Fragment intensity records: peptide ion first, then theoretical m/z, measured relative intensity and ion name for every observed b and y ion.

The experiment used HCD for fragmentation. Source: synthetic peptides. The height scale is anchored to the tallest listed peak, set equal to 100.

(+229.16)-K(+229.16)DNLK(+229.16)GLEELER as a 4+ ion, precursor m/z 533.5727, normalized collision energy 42
175.119 100 y1
294.218 7 b1^2
304.162 6 y2
351.731 72 b2^2
408.753 23 b3^2
417.246 21 y3
429.618 6 b5^3
448.625 20 b6^3
465.295 6 b4^2
486.320 14 b7^3
529.334 35 b8^3
546.288 14 y4
572.348 28 b9^3
587.428 2 b1
601.851 6 y8^2
610.043 4 b10^3
643.924 1 b5^2
653.057 7 b11^3
658.393 15 y9^2
672.434 2 b6^2
675.331 8 y5
702.455 5 b2
715.414 16 y10^2
728.976 2 b7^2
772.928 3 y11^2
788.415 3 y6
793.498 5 b8^2
816.498 3 b3
845.436 18 y7
858.019 3 b9^2
929.582 1 b4
1202.694 1 y8

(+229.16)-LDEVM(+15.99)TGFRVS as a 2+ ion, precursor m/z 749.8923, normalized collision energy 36
205.118 8 y2
343.254 42 b1
361.219 4 y3
458.281 100 b2
508.288 4 y4
565.309 57 y5
587.324 59 b3
647.837 27 b9^2
666.357 16 y6
686.392 55 b4
697.371 11 b10^2
813.392 3 y7
833.428 11 b5
912.461 3 y8
934.475 5 b6
991.497 6 b7
1041.503 6 y9
1138.565 3 b8
1156.530 3 y10

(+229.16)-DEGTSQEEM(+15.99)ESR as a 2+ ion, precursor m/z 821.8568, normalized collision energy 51
175.119 84 y1
262.151 100 y2
345.197 98 b1
391.194 17 y3
474.240 61 b2
531.261 41 b3
632.309 44 b4
719.341 30 b5
847.399 24 b6
976.442 16 b7
1105.485 7 b8

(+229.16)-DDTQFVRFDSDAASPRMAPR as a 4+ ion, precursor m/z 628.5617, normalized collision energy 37
175.119 19 y1
272.172 11 y2
343.209 7 y3
345.197 8 b1
364.205 8 y6^2
407.721 3 y7^2
443.240 4 y8^2
460.224 27 b2
474.249 14 y4
478.758 100 y9^2
526.260 2 y14^3
536.272 2 y10^2
546.288 10 b7^2
559.283 6 y15^3
561.272 10 b3
579.788 33 y11^2
608.305 1 y16^3
619.822 2 b8^2
637.301 11 y12^2
677.335 23 b9^2
679.999 6 b16^3
684.674 22 y18^3
689.330 24 b4
710.836 20 y13^2
720.852 3 b10^2
723.016 5 y19^3
723.679 10 b17^3
727.403 2 y6
747.358 7 b18^3
778.365 84 b11^2
779.709 5 b19^3
813.883 18 b12^2
836.399 11 b5
849.402 13 b13^2
892.918 3 b14^2
935.467 4 b6

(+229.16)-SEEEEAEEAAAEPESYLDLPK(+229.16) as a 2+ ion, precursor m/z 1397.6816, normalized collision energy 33
317.202 3 b1
376.276 15 y1
446.245 8 b2
473.328 100 y2
575.287 8 b3
586.413 62 y3
701.440 14 y4
704.330 10 b4
814.524 8 y5
833.373 15 b5
904.410 11 b6
977.587 4 y6
1033.452 14 b7
1064.619 6 y7
1162.495 17 b8
1233.532 17 b9
1290.714 27 y9
1304.569 16 b10
1375.606 13 b11
1419.757 5 y10
1490.794 5 y11
1504.649 24 b12
1561.831 4 y12
1632.868 2 y13
1730.744 1 b14

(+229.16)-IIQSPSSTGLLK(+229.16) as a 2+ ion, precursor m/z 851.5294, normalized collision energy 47
343.254 100 b1
376.276 33 y1
456.338 30 b2
489.360 12 y2
584.397 18 b3
602.444 3 y3
659.465 5 y4
671.429 6 b4
760.513 2 y5
847.545 2 y6
1031.630 2 y8
1100.615 1 b9